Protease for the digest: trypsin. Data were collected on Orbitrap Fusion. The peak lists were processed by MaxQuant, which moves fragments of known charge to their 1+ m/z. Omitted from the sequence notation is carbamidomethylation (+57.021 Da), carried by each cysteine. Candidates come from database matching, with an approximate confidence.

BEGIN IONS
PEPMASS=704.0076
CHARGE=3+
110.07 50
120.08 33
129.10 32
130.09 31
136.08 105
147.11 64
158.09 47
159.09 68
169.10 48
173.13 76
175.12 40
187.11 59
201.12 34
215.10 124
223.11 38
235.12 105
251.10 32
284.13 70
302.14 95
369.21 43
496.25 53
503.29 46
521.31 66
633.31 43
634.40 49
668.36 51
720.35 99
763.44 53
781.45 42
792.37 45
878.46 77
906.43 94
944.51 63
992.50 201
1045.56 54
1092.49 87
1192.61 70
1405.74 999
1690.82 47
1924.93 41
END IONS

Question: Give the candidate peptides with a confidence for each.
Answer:
1. NAPHTAAELLGEWSHAYSR, probability 0.99

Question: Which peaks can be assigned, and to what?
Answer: 110.07 Imm-H, 136.08 Imm-Y, 158.09 a2, 159.09 Imm-W, 175.12 y1, 496.25 y4, 633.31 y5, 720.35 y6, 792.37 b8, 906.43 y7, 1092.49 y9, 1690.82 y15, 1924.93 y17

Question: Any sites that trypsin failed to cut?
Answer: None were missed.

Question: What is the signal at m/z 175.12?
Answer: The ion y1 accounts for m/z 175.12: the last residue (R), charge 1+.